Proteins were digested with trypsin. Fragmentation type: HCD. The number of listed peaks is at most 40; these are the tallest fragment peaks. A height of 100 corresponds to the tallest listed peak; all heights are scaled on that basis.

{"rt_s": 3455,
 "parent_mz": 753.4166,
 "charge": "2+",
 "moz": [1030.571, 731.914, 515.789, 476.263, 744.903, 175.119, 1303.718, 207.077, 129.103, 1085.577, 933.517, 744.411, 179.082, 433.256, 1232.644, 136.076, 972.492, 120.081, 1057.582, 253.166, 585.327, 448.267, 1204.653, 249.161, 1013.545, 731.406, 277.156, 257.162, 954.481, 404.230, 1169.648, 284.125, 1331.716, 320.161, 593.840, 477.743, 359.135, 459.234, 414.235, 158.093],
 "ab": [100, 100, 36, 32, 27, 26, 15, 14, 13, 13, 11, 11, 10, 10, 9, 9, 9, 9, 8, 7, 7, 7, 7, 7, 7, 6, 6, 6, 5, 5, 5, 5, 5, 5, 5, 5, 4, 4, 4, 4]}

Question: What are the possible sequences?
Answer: (+43.01)-YLRPPNTSLFVR - firm, 99%

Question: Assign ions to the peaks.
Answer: 175.119 is y1, 933.517 is y8, 1030.571 is y9, 515.789 is y9 2+, 593.840 is y10 2+, 207.077 is b1, 320.161 is b2, 476.263 is b3, 972.492 is b8, 1085.577 is b9, 1232.644 is b10, 1331.716 is b11, 158.093 is y1-NH3, 257.162 is y2-NH3, 404.230 is y3-NH3, 1013.545 is y9-NH3, 1169.648 is y10-NH3, 585.327 is y10-NH3 2+, 459.234 is b3-NH3, 954.481 is b8-H2O, 477.743 is b8-H2O 2+, 179.082 is a1, 448.267 is a3, 1057.582 is a9, 1204.653 is a10, 1303.718 is a11, 744.411 is precursor-H2O 2+, 744.903 is precursor-NH3 2+, 120.081 is F immonium, 136.076 is Y immonium

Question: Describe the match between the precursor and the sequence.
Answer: Referenced to the computed m/z of 753.4148, the error is +2.4 ppm.

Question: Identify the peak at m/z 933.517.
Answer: What appears at m/z 933.517 is y8, namely the last 8 residues (PNTSLFVR), charge 1+.

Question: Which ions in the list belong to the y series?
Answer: y1, y8, y9 and y10.

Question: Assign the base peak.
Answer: Peak at m/z 1030.571, assigned y9: the last 9 residues (PPNTSLFVR), charge 1+.